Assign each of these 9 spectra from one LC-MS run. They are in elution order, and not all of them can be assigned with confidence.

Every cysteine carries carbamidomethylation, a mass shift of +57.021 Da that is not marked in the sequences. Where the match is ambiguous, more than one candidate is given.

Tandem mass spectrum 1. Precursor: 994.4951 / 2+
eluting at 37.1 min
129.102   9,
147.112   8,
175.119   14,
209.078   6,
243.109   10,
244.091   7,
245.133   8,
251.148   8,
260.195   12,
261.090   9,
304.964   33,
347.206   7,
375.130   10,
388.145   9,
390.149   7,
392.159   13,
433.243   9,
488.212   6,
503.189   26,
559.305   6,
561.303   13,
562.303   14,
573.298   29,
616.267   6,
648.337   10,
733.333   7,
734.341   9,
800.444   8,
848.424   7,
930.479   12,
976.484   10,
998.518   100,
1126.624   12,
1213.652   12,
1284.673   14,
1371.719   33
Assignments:
* 175.119 = y1 +R
* 347.206 = y3 +TA
* 573.298 = y5 +PE
* 998.518 = y10
* 1126.624 = y11 +K
* 1213.652 = y12 +S
* 1284.673 = y13 +A
* 1371.719 = y14 +S
* 261.090 = b2 +ME
* 375.130 = b3 +N
* 503.189 = b4 +Q
* 616.267 = b5 +L
* 243.109 = int(NQ)
* 244.091 = int(EN)
Matches:
1. MENQLSASKPTGGLPETAR with an M+1 precursor, 99%
Calculated mass: 1985.9840 Da
Cleavages seen: 11 of 18
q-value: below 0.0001
Protein's organism: Mus musculus
Order not fixed by the main ion series: M1-E2, P10-L14, P15-E16, T17-A18

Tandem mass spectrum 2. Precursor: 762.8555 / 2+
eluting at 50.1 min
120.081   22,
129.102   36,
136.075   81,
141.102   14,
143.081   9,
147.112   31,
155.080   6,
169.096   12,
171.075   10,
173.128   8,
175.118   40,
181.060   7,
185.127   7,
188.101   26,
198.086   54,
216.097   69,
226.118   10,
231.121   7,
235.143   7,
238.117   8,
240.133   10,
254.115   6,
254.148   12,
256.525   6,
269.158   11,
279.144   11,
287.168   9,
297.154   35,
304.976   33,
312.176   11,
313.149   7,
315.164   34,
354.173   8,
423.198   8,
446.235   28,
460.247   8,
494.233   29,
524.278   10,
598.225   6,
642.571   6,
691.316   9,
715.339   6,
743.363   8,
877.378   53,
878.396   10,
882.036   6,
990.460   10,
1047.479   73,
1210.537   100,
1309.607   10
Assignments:
* 175.118 = y1 +R
* 446.235 = y4 +PSS
* 691.316 = y6 +MN
* 877.378 = y8 +DA
* 990.460 = y9 +I
* 1047.479 = y10 +G
* 1210.537 = y11 +Y
* 1309.607 = y12 +V
* 216.097 = b2 +NT
* 315.164 = b3 +V
* 198.086 = b2-H2O
* 297.154 = b3-H2O
* 188.101 = a2
* 287.168 = a3
* 136.075 = imm Y
Matches:
1. NTVYGIDAMNPSSR, 99%
Calculated mass: 1523.7038 Da
Cleavages seen: 8 of 13
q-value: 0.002
Order not fixed by the main ion series: N1-T2, D7-A8, M9-N10, P11-S13

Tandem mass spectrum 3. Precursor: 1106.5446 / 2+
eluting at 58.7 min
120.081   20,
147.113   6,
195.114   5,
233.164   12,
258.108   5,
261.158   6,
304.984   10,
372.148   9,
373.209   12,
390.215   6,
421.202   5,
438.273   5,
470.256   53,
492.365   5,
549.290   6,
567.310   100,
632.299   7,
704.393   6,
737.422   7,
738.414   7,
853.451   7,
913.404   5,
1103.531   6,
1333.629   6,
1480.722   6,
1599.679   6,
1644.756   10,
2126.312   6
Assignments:
* 147.113 = y1 +K
* 373.209 = y3 +PE
* 470.256 = y4 +P
* 567.310 = y5 +P
* 737.422 = y7 +GL
* 1103.531 = y10 +NHN[+0.9840]
* 261.158 = b2 +FI
* 632.299 = b5 +QEN
* 549.290 = y5-H2O
* 233.164 = a2
* 258.108 = int(QE)
* 372.148 = int(QEN)
* 421.202 = int(PPPE)
* 120.081 = imm F
Matches:
1. FIQENVFSAANHN[+0.9840]GLPPPEK with an M+2 precursor, 80%
2. FIQENVFSAAN[+0.9840]HNGLPPPEK with an M+2 precursor, 10%
Protein's organism: Mus musculus

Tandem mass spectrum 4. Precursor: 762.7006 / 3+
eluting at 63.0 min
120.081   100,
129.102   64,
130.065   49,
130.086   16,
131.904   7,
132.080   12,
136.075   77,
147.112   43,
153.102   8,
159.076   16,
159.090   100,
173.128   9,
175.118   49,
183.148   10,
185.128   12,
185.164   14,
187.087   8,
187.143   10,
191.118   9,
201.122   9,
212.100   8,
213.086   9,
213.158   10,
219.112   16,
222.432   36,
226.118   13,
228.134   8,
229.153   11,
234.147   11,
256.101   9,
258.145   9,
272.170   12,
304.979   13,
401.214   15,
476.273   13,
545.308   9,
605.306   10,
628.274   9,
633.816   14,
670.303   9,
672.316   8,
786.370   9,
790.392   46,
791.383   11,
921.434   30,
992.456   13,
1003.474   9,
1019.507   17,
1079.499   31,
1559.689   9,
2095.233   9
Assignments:
* 147.112 = y1 +K
* 476.273 = y4 +TVE
* 605.306 = y5 +E
* 790.392 = y7 +GQ
* 921.434 = y8 +M
* 992.456 = y9 +A
* 1079.499 = y10 +S
* 1019.507 = b10
* 129.102 = y1-H2O
* 130.086 = y1-NH3
* 258.145 = y2-H2O
* 226.118 = b2-H2O
* 159.076 = int(AS)
* 173.128 = int(TV-CO)
* 191.118 = int(AF-CO)
* 201.122 = int(TV)
* 219.112 = int(AF)
* 120.081 = imm F
* 159.090 = imm W
Matches:
1. KDKAEAFASAWSAMGQETVEK with an M+2 precursor, 90%
Calculated mass: 2283.0841 Da
Cleavages seen: 8 of 20
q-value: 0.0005
Protein's organism: Mus musculus
Order not fixed by the main ion series: K1-A10, G15-Q16, T18-E20

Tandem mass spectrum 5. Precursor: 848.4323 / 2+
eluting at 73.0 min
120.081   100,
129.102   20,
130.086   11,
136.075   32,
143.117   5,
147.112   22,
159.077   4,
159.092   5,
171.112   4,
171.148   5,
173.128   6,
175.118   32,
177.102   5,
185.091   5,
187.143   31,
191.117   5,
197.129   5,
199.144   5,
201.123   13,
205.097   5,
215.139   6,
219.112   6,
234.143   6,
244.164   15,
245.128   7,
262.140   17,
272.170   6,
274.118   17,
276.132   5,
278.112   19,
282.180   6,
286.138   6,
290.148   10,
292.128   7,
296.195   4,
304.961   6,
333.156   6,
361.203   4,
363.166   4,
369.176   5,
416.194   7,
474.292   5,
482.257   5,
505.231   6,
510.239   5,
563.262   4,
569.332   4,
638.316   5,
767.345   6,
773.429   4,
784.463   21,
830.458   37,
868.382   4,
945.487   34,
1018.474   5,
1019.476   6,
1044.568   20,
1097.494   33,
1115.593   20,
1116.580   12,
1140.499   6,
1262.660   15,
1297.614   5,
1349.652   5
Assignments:
* 147.112 = y1 +K
* 262.140 = y2 +D
* 361.203 = y3 +V
* 474.292 = y4 +L
* 773.429 = y7 +PTT
* 830.458 = y8 +G
* 945.487 = y9 +N[+0.9840]
* 1115.593 = y11 +AV
* 1262.660 = y12 +F
* 290.148 = b3 +AAF
* 129.102 = y1-H2O
* 130.086 = y1-NH3
* 416.194 = b5-H2O
* 563.262 = b6-H2O
* 143.117 = int(AV-CO)
* 171.112 = int(AV)
* 177.102 = int(FG-CO)
* 187.143 = int(TL-CO)
* 191.117 = int(AF-CO)
* 197.129 = int(TL-H2O)
* 205.097 = int(FG)
* 215.139 = int(TL)
* 219.112 = int(AF)
* 274.118 = int(FGS-H2O)
* 276.132 = int(AFG)
* 286.138 = int(AVN[+0.9840])
* 292.128 = int(FGS)
* 363.166 = int(AFGS)
* 369.176 = int(VN[+0.9840]GP)
* 120.081 = imm F
Matches:
1. AAFGSFAVN[+0.9840]GPTTLVDK, 99%
Calculated mass: 1694.8516 Da
Cleavages seen: 10 of 16
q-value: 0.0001
Protein's organism: Mus musculus
Order not fixed by the main ion series: A1-F3, G4-S5, A7-V8, P11-T13

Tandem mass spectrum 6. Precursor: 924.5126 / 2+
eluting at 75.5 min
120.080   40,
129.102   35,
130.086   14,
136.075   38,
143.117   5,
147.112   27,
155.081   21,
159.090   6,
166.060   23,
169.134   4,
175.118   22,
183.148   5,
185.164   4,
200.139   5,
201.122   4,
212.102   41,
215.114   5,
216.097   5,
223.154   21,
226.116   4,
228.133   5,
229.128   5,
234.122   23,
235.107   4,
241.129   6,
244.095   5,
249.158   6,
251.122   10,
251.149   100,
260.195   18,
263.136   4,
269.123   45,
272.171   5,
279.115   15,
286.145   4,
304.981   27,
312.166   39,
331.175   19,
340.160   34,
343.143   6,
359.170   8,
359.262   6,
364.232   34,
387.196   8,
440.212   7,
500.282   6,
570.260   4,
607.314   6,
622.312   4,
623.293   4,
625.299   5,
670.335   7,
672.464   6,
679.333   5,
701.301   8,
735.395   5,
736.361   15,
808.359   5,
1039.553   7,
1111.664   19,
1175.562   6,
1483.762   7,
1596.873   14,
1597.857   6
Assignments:
* 147.112 = y1 +K
* 260.195 = y2 +L
* 359.262 = y3 +V
* 672.464 = y6 +LSI
* 1111.664 = y10
* 1596.873 = y14
* 251.149 = b2 +LH
* 364.232 = b3 +L
* 607.314 = b5 +NE
* 736.361 = b6 +E
* 1175.562 = b10
* 129.102 = y1-H2O
* 130.086 = y1-NH3
* 679.333 = b12-H2O++
* 223.154 = a2
* 440.212 = int(PVQD)
Matches:
1. LHLNEEPVQDLSIVLK with an M+1 precursor, 99%
Calculated mass: 1846.0200 Da
Cleavages seen: 8 of 15
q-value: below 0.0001
Protein's organism: Mus musculus
Order not fixed by the main ion series: L1-H2, N4-E5, P7-D10, L11-I13

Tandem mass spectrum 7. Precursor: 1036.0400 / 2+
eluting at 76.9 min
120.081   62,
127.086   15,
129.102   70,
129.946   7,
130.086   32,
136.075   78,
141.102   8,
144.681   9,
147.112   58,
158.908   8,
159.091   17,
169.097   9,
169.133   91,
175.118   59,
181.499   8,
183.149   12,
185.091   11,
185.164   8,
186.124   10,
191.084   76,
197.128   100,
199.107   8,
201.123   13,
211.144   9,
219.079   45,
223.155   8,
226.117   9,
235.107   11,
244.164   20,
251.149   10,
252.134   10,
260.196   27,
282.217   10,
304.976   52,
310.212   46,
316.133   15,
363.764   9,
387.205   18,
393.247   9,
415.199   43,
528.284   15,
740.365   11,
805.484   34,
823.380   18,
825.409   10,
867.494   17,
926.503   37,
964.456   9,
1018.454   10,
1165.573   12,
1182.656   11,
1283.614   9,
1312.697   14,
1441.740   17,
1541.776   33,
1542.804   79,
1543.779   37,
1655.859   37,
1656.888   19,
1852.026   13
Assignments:
* 147.112 = y1 +K
* 260.196 = y2 +I
* 867.494 = y7
* 1182.656 = y10 +TTL
* 219.079 = b2 +M[+15.9949]A
* 316.133 = b3 +P
* 415.199 = b4 +V
* 528.284 = b5 +I
* 129.102 = y1-H2O
* 130.086 = y1-NH3
* 252.134 = b3-CH4SO
* 740.365 = b7-H2O
* 191.084 = a2
* 387.205 = a4
* 310.212 = int(PVI)
Matches:
1. M[+15.9949]APVITEETTLHLEDIIK with an M+2 precursor, 90%
Calculated mass: 2068.0762 Da
Cleavages seen: 8 of 17
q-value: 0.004
Protein's organism: Mus musculus
Order not fixed by the main ion series: M1-A2, T6-E8, T9-L11, H12-I16

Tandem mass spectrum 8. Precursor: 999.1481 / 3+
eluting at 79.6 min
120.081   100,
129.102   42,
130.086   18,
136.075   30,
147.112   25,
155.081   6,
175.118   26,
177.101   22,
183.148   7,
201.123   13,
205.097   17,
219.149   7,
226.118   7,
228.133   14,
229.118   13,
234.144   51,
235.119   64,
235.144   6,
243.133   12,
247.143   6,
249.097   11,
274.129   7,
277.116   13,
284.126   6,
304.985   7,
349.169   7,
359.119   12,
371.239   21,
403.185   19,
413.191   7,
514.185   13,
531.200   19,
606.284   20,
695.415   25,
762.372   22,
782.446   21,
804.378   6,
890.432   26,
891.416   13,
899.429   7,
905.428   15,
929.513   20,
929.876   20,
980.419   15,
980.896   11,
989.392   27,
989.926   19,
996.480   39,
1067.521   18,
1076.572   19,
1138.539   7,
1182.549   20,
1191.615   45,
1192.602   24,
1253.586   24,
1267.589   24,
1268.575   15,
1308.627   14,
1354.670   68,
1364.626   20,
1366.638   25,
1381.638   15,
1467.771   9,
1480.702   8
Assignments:
* 147.112 = y1 +K
* 234.144 = y2 +S
* 349.169 = y3 +D
* 606.284 = y5 +AW
* 762.372 = y7 +GV
* 899.429 = y8 +H
* 996.480 = y9 +P
* 1067.521 = y10 +A
* 1182.549 = y11 +D
* 1253.586 = y12 +A
* 1381.638 = y13 +Q
* 1480.702 = y14 +V
* 205.097 = b2 +GF
* 890.432 = b8
* 1138.539 = b10 +TF
* 1267.589 = b11 +E
* 1366.638 = b12 +V
* 129.102 = y1-H2O
* 130.086 = y1-NH3
* 1364.626 = y13-NH3
* 177.101 = a2
* 228.133 = int(GVA)
* 120.081 = imm F
Matches:
1. GFIDDDKVTFEVFVQADAPHGVAWDSK with an M+2 precursor, 99%
Calculated mass: 2992.4243 Da
Cleavages seen: 17 of 26
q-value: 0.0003
Protein's organism: Mus musculus
Order not fixed by the main ion series: G1-F2, I3-V8, T9-F10, G21-V22, A23-W24

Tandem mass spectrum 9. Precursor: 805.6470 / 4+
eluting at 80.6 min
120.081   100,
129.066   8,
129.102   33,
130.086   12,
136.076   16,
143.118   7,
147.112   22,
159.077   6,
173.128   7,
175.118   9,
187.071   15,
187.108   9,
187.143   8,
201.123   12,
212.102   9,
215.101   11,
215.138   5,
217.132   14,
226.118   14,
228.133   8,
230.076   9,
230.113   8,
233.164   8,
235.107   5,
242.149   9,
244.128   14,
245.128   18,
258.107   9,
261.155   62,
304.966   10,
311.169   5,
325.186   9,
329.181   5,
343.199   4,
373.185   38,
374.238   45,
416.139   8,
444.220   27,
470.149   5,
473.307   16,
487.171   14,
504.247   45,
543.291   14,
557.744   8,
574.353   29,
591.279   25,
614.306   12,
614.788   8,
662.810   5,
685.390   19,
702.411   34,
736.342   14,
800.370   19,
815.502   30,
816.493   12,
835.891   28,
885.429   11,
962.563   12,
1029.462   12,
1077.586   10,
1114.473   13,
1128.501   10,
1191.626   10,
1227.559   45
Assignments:
* 147.112 = y1 +K
* 261.155 = y2 +N
* 374.238 = y3 +I
* 473.307 = y4 +V
* 574.353 = y5 +T
* 702.411 = y6 +Q
* 815.502 = y7 +L
* 962.563 = y8 +F
* 1077.586 = y9 +D
* 1191.626 = y10 +N
* 215.101 = b2 +VD
* 1114.473 = b9
* 557.744 = b9++
* 1227.559 = b10 +I
* 662.810 = b11++ +P
* 736.342 = b12++ +F
* 800.370 = b13++ +Q
* 835.891 = b14++ +A
* 885.429 = b15++ +V
* 1128.501 = b20++
* 129.102 = y1-H2O
* 130.086 = y1-NH3
* 244.128 = y2-NH3
* 685.390 = y6-NH3
* 343.199 = y6-NH3++
* 187.108 = a2
* 129.066 = int(AG)
* 159.077 = int(GE-CO)
* 173.128 = int(TV-CO)
* 187.071 = int(GE)
* 201.123 = int(TV)
* 212.102 = int(QT-H2O)
* 217.132 = int(PF-CO)
* 228.133 = int(IN)
* 230.076 = int(ND)
* 230.113 = int(QT)
* 242.149 = int(LQ)
* 245.128 = int(PF)
* 258.107 = int(AGE)
* 311.169 = int(QTV-H2O)
* 329.181 = int(QTV)
* 373.185 = int(PFQ)
* 416.139 = int(GEND)
* 444.220 = int(PFQA)
* 543.291 = int(PFQAV)
* 120.081 = imm F
Matches:
1. VDDEDKQHFIPFQAVAGENDFLQTVINK with an M+2 precursor, 99%
Calculated mass: 3216.5728 Da
Cleavages seen: 18 of 27
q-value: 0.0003
Protein's organism: Mus musculus
Order not fixed by the main ion series: V1-D2, D3-F9, A16-E18

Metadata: The sample was obtained from Mus musculus. Sample conditions: material: male germ cells; fraction: fraction 2. Proteins were cut into peptides with trypsin. MS/MS on Q Exactive HF, fragmentation by HCD.